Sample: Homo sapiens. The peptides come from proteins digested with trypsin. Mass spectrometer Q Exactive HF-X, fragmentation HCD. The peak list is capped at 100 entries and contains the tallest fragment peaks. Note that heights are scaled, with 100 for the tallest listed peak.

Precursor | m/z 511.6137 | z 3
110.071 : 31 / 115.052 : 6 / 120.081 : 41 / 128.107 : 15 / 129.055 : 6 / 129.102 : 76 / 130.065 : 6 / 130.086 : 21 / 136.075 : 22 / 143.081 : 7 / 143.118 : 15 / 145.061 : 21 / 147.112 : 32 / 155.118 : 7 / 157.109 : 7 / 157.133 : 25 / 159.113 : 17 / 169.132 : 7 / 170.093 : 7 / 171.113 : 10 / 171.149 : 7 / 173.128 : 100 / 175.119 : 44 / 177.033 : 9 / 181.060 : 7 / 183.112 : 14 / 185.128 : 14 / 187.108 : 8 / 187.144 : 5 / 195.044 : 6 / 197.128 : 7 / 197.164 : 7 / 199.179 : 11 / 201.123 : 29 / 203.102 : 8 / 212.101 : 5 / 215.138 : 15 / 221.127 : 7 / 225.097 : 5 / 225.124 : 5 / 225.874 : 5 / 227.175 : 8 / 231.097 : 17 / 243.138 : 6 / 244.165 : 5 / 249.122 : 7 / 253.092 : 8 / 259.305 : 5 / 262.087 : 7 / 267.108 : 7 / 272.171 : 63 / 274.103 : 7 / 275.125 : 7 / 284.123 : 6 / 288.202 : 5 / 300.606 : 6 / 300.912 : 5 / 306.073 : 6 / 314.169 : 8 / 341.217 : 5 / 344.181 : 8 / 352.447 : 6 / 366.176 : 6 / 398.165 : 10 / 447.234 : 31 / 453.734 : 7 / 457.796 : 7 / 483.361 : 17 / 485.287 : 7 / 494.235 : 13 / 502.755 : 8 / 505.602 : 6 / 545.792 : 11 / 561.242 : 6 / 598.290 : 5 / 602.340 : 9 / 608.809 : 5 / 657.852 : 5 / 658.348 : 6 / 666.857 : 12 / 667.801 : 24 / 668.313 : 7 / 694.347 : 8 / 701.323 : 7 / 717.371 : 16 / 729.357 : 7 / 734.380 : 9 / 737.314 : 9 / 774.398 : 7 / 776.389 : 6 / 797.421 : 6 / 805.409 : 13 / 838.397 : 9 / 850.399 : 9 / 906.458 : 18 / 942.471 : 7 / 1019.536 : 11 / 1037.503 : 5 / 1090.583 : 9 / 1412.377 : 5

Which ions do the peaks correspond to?
147.112: y1 +K, 734.380: y6, 805.409: y7 +A, 906.458: y8 +T, 453.734: y8++, 1019.536: y9 +L, 1090.583: y10 +A, 545.792: y10++, 602.340: y11++ +L, 666.857: y12++ +E, 717.371: y13++ +T, 201.123: b2 +VT, 129.102: y1-H2O, 130.086: y1-NH3, 657.852: y12-H2O++, 658.348: y12-NH3++, 183.112: b2-H2O, 173.128: a2, 505.602: prec-H2O+++, 274.103: internal-ASD, 314.169: internal-ELA, 344.181: internal-TEL

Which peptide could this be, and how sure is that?
- VTELALTASDRQTK | near certain, 99%

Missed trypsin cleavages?
1, namely after R11.

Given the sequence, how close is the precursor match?
-0.9 ppm, based on a calculated m/z of 511.6141.

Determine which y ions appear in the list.
y1, y6, y7, y8, y9, y10, y11, y12 and y13.

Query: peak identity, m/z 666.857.
The annotation at m/z 666.857 is y12++, which stands for the last 12 residues (ELALTASDRQTK), charge 2+.